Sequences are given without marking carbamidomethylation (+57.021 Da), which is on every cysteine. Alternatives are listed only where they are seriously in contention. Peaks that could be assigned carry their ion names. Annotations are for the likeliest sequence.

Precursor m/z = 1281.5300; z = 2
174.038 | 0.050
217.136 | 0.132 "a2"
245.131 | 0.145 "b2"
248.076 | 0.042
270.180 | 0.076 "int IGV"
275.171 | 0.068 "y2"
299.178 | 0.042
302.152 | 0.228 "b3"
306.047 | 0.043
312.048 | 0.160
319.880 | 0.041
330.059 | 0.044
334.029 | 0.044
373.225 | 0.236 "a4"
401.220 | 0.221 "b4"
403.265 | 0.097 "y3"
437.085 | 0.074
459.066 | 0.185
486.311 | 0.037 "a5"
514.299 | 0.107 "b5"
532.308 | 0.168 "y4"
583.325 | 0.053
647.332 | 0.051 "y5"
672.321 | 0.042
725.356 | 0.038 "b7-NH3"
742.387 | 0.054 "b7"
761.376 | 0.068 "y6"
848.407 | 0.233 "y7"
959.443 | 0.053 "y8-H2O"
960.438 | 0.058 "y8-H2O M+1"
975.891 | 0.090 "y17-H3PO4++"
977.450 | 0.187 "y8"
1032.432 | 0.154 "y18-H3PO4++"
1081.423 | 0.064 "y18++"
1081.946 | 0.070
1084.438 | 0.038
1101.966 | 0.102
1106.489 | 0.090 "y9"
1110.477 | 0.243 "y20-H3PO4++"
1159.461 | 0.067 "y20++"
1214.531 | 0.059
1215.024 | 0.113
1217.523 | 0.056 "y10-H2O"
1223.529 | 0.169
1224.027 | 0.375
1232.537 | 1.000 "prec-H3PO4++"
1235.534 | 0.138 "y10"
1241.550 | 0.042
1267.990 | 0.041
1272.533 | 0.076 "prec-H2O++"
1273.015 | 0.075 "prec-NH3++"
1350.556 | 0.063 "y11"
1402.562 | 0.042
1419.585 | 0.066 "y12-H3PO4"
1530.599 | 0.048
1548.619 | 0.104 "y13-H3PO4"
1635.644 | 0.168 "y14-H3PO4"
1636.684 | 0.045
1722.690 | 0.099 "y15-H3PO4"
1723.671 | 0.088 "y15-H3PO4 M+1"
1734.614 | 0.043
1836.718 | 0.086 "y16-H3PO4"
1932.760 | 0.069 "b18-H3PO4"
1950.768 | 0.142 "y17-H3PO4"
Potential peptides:
1. MIGVLNNSSES[+79.9663]DEEESNDEKQK - moderate
2. MIGVLNNSS[+79.9663]ESDEEESNDEKQK - very low
Localization is not certain.

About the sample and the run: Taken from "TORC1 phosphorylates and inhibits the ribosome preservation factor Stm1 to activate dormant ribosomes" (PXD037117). Organisms in this study: Saccharomyces cerevisiae and Homo sapiens. Sample conditions: extract: phosphopeptides (Fe(III)-IMAC enrichment). Recorded on Orbitrap Fusion Lumos.